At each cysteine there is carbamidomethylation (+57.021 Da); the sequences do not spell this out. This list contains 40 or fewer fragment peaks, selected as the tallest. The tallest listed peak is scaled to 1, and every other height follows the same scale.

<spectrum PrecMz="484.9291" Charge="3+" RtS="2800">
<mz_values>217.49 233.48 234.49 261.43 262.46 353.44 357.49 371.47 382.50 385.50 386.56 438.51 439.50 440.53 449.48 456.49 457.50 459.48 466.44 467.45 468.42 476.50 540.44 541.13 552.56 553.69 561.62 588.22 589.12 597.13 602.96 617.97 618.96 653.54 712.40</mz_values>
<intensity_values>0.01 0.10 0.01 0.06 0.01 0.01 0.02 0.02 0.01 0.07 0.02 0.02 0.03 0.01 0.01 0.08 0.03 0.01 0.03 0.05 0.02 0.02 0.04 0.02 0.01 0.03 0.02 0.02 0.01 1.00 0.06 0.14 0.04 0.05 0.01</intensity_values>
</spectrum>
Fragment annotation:
540.44 → y10++
597.13 → y11++ +L
653.54 → y12++ +I
617.97 → b11++
Proposed peptide: FILDKFDDAGIAK 0.99
PTMs: none
Formula: C68H105N15O20
Bond coverage: 4 of 12
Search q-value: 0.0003
Species: Chlamydomonas reinhardtii
Residues whose order the peaks leave open: D4-I11, A12-K13

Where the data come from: The biological source of the sample is Chlamydomonas reinhardtii. Recorded for this sample: run type: fraction series; material: whole cells; fraction: 50. Protein digestion was performed with trypsin. Fragmentation by CID. Expect fragment mass errors of up to 0.5 m/z.